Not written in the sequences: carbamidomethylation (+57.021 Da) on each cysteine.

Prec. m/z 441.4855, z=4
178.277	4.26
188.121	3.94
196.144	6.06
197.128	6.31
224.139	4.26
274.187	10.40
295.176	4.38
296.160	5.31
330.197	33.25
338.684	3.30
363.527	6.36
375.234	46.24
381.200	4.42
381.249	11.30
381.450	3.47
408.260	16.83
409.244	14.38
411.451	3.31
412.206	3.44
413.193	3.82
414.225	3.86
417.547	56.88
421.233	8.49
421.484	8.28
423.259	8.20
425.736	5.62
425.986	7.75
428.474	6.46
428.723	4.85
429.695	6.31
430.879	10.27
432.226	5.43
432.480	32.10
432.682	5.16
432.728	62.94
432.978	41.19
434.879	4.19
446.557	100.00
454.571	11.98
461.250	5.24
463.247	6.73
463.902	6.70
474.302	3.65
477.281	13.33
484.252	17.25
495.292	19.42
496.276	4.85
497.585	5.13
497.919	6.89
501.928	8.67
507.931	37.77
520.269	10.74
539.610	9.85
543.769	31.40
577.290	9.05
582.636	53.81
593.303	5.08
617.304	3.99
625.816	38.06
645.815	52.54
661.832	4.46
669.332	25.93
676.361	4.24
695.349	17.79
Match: QIALSPNNHEVHIYK
Probability: 0.99
Mods: none
Chemical formula: C79H123N23O23
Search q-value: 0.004
Identified fragments: y11^3 = 446.557; y10^3 = 417.547; y10^2 = 625.816; y13^3 = 507.931; y5^2 = 330.197; b10-18^2 = 543.769; y11^2 = 669.332; b5-18 = 495.292; y12^3 = 484.252; b4-18 = 408.260; b4-17 = 409.244; y8^2 = 520.269; b14^3 = 539.610; y9^2 = 577.290; y3 = 423.259; y7^2 = 463.247; b3-17 = 296.160; b11-18^2 = 593.303; b5-17 = 496.276; b12-18^2 = 661.832; y13^4 = 381.200; b3-18 = 295.176; b2-18 = 224.139; y10-17^2 = 617.304; y13^4+i = 381.450

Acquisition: Taxonomy: Mus musculus. The sample: material: hippocampal synaptosomes; treatment: DSSO cross-linking. Enzymatic digestion was performed using trypsin. Fragmentation by CID; spectra measured on LTQ Orbitrap.